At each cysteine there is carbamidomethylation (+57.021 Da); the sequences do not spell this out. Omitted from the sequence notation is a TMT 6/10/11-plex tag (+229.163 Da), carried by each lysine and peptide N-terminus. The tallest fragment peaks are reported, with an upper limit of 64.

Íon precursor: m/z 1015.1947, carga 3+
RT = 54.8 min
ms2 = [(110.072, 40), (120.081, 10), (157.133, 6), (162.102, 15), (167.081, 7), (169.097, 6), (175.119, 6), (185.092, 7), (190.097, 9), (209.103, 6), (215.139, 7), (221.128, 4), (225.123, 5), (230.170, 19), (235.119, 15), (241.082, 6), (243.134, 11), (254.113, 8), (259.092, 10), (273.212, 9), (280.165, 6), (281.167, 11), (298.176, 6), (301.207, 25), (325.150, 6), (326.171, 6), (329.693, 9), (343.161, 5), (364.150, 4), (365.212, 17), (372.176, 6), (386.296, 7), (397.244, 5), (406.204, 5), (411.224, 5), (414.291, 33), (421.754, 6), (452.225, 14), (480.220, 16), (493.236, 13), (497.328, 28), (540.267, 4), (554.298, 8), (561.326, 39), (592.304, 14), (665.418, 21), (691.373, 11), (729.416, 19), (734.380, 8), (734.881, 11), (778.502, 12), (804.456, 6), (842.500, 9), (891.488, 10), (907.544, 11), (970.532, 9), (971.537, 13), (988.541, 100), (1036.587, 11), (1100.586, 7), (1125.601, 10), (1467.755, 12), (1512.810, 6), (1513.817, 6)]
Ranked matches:
1. ALM[Oxidation]PALEELTFDPSSAHPSLVVSSSGR | 0.99
Theoretical neutral mass: 3042.5535 Da; Error: +2.9 ppm; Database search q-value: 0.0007; Organism: Mus musculus; Order not shown by the fragments: P4-A5, L9-D12, P13-A16, S24-G26
Identified fragments: 110.072 -> Imm-H, 120.081 -> Imm-F, 167.081 -> int PS-H2O, 169.097 -> int PA, 175.119 -> y1, 185.092 -> int PS, 209.103 -> int AH, 215.139 -> int LT, 225.123 -> int LE-H2O, 230.170 -> tag ion, 235.119 -> int HP, 241.082 -> int EE-H2O, 243.134 -> int LE, 259.092 -> int EE, 273.212 -> a1, 280.165 -> int PSL-H2O, 298.176 -> int PSL, 301.207 -> b1, 343.161 -> int PSSA, 364.150 -> int TFD, 372.176 -> int LEE, 386.296 -> a2, 397.244 -> int PSLV, 406.204 -> y4, 411.224 -> int PALE, 414.291 -> b2, 480.220 -> int PSSAH, 493.236 -> y5, 497.328 -> b3-CH4SO, 540.267 -> int PALEE, 554.298 -> y11-H2O^2+, 561.326 -> b3, 592.304 -> y6, 665.418 -> b5-CH4SO, 691.373 -> y7, 729.416 -> b5, 734.380 -> y15^2+, 734.881 -> y15^2+ isotope, 778.502 -> b6-CH4SO, 804.456 -> y8, 842.500 -> b6, 891.488 -> y9, 907.544 -> b7-CH4SO, 970.532 -> y10-H2O, 971.537 -> b7, 988.541 -> y10, 1036.587 -> b8-CH4SO, 1100.586 -> b8, 1125.601 -> y11, 1467.755 -> y15, 1512.810 -> b12-CH4SO, 1513.817 -> b12-CH4SO isotope

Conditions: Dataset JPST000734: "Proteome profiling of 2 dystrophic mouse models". The biological material was derived from Mus musculus. Recorded for this sample: strain: C57BL/6 background; material: tibialis anterior muscle; health: mixed: healthy and Duchenne muscular dystrophy models; multiplexed genotypes: wild type, mdx, mdx52 (3 mice each); fraction: IEF fraction 59. Protease used: trypsin. Spectra from Q Exactive, fragmentation method HCD.